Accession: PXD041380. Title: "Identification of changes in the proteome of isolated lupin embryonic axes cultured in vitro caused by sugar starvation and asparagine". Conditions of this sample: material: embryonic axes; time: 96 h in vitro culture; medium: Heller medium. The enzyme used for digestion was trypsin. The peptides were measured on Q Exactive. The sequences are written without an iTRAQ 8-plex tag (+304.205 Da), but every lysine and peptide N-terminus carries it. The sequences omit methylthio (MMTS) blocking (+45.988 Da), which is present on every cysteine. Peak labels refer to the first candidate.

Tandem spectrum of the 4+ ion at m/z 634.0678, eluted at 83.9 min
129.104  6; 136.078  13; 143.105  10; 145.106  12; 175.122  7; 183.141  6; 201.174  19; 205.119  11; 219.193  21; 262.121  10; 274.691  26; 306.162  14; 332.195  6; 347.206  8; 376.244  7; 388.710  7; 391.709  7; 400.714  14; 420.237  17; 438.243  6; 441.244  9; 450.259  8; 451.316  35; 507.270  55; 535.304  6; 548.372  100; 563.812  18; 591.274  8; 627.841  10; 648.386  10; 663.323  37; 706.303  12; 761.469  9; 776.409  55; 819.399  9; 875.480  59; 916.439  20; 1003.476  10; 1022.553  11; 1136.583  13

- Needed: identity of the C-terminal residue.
  R (arginine).

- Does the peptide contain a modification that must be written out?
  None to report.

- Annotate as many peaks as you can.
  m/z 175.122: y1
m/z 347.206: y3
m/z 591.274: y5
m/z 706.303: y6
m/z 819.399: y7
m/z 916.439: y8
m/z 1003.476: y9
m/z 376.244: b1
m/z 400.714: b5++
m/z 507.270: b7++
m/z 563.812: b8++
m/z 627.841: b9++
m/z 391.709: b5-H2O++
m/z 441.244: b6-H2O++

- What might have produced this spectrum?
  AHAESVNLQFESPLDEDTAR
Reliability: 0.99